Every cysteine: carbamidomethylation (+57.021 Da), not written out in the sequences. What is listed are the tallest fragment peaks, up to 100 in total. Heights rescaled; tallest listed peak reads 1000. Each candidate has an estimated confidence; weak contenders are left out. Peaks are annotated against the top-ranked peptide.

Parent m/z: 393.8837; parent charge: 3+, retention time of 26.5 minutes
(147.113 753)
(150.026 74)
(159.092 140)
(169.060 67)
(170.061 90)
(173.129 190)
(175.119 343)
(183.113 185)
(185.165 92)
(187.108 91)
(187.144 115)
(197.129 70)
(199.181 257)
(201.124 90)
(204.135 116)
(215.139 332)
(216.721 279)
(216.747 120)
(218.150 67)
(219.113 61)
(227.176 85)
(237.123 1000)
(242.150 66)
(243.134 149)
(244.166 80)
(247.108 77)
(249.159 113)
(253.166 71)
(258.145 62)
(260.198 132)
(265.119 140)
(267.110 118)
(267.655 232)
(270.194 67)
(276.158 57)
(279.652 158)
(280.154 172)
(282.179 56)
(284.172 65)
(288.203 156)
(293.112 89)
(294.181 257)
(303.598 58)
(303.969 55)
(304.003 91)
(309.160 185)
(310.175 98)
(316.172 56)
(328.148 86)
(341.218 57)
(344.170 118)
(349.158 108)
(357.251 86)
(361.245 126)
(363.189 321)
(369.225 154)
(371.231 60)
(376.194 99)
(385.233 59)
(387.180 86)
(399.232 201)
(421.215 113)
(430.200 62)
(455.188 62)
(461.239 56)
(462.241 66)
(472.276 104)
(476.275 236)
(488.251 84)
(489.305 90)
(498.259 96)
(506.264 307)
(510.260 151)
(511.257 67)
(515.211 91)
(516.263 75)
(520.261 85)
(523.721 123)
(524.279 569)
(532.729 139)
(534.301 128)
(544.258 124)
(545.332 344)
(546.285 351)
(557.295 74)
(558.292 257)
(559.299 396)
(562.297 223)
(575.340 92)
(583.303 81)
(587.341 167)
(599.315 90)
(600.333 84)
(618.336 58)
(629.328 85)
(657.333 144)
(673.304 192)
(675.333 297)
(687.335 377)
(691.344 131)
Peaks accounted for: 147.113 is y1 +K; 260.198 is y2 +L; 361.245 is y3 +T; 489.305 is y4 +Q; 618.336 is y5 +E; 270.194 is b2 +IR; 399.232 is b3 +E; 562.297 is b4 +Y; 691.344 is b5 +E; 472.276 is y4-NH3; 600.333 is y5-H2O; 253.166 is b2-NH3; 534.301 is a4
What it could be:
1. IREYEQTLK | probable
Explained intensity: 14%; Source protein: Homeobox protein cut-like (CUX1, F1N693); Protein positions: 157-165; Organism: Bos taurus; Order not fixed by the main ion series: I1-R2

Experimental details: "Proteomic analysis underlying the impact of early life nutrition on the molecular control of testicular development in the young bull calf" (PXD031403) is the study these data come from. Species of origin: Bos taurus. Peptides were generated by digestion with trypsin. Instrument: Q Exactive (fragmentation by HCD).